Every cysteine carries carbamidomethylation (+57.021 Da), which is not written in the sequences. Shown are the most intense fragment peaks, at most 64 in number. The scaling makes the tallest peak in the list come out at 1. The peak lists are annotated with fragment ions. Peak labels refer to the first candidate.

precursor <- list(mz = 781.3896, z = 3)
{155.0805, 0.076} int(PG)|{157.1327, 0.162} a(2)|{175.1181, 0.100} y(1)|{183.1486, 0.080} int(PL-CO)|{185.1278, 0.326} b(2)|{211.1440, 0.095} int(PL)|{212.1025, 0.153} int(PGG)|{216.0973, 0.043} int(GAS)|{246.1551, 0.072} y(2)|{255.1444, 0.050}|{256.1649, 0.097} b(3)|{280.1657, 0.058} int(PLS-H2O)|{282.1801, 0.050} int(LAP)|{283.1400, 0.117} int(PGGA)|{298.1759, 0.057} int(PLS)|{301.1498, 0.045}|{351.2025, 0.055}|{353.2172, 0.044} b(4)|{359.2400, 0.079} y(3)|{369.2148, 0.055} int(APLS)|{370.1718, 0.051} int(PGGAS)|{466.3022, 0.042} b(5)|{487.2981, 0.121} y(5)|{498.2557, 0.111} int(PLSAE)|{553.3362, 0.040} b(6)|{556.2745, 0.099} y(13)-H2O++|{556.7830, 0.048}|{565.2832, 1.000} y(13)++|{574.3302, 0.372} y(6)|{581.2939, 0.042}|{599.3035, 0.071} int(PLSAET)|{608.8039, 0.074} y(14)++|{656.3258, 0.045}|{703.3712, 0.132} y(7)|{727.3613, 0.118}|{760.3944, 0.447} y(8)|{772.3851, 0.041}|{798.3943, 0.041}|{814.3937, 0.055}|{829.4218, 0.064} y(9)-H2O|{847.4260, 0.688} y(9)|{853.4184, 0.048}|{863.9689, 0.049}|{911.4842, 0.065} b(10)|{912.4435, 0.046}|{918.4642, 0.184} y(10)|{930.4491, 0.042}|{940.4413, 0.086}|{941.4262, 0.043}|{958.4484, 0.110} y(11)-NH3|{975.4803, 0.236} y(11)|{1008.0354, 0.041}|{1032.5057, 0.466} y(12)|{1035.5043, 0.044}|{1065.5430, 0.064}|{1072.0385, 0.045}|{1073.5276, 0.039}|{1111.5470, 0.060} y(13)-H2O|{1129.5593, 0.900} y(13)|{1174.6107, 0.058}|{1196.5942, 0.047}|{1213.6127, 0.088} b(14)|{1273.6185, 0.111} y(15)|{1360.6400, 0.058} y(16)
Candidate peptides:
* ALAPLSAETGASGSPGGASGESGALAR	99%
PTMs: none
Monoisotopic mass: 2341.1510 Da
Mass error: -1.7 ppm
Explained intensity: 86%
Protein match: WD domain, G-beta repeat-containing protein (TGME49_218420, S8G8T4)
Position in protein: 200-226
Organism: Toxoplasma gondii

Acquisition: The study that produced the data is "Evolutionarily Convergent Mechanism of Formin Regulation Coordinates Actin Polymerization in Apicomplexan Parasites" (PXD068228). Organism: Toxoplasma gondii ME49. Experimental condition: strain: ME49; extract: in-gel tryptic digest. The sample was digested using trypsin. What were the spectra measured on? Orbitrap Eclipse.